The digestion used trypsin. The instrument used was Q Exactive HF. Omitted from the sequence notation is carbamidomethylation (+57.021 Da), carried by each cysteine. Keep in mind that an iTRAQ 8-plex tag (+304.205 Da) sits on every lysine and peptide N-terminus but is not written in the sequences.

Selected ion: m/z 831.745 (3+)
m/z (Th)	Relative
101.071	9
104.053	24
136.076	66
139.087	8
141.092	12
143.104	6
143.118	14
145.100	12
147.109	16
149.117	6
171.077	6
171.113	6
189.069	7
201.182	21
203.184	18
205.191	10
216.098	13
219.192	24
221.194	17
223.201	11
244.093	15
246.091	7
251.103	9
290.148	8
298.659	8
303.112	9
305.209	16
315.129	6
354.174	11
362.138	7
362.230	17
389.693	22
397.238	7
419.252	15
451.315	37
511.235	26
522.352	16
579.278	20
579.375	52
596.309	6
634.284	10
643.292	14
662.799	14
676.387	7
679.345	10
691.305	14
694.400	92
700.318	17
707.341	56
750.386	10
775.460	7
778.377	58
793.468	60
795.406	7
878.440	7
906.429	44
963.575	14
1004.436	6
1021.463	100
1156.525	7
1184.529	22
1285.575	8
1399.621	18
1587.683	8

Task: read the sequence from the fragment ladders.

With a charge of 3+, the precursor at m/z 831.745 amounts to 2492.213 Da as a neutral molecule.

We read the y series from the C-terminus, starting from water plus a proton (19.018):
y1 451.315: +432.297 = K(+304.21)
y2 522.352: +71.037 = A
y3 579.375: +57.023 = G
y4 694.400: +115.025 = maybe D
y5 793.468: +99.068 = V
y7 963.575: +170.107 = a gap, perhaps A + V, or G + L/I
Subtracting the last y ion from MH+: 1529.65 = an unassigned stretch

Starting from a proton (1.007), the b series reads from the N-terminus:
b1 362.230: +361.223 = G with the terminal +304.21
b2 419.252: +57.022 = G
b3 579.278: +160.026 = C(+57.02)
b4 707.341: +128.063 = Q
b5 778.377: +71.036 = A
b6 906.429: +128.052 = Q
b7 1021.463: +115.034 = D
b8 1184.529: +163.066 = Y
b9 1285.575: +101.046 = T
b 1399.621: +114.046 = maybe N, or G + G
b 1587.683: +188.062 = a gap, perhaps G + M, or S + T

From b 1399.621, y 963.575 and the neutral mass: 131.03 = M
From b 1587.683, y 963.575 and the neutral mass: 57.03 = G
From b 1587.683, y 793.468 and the neutral mass: 113.08 = L/I

What the steps support is GGCQAQDYT[114.046 Da]MGLV[115.025 Da]GAK; they leave the rest open. Any L could be I.

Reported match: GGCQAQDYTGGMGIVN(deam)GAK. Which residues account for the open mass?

114.046 = GG (calculated 114.043)
115.025 = N(deam) (calculated 115.027)
Peptide mass: 2492.225 Da (calculated).

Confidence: high
Peak assignments: 1021.463 = b7, 694.400 = y4, 136.076 = imm(Y), 793.468 = y5, 778.377 = b5, 707.341 = b4, 579.375 = y3, 906.429 = b6, 451.315 = y1, 104.053 = imm(M), 1184.529 = b8, 579.278 = b3, 1399.621 = b11, 362.230 = b1, 522.352 = y2, 305.209 = intact tag, 419.252 = b2, 244.093 = QD internal, 143.118 = GI-CO internal, 963.575 = y7, 216.098 = TGG internal, 750.386 = a5, 679.345 = a4, 101.071 = imm(Q), 303.112 = GGMG internal, 1285.575 = b9, 1587.683 = b13, 397.238 = y5^2+, 878.440 = a6, 246.091 = GGM internal, 189.069 = GM internal, 676.387 = y4-H2O, 1156.525 = a8, 315.129 = AQD internal, 1004.436 = b7-NH3, 596.309 = y10-NH3^2+, 171.113 = GI internal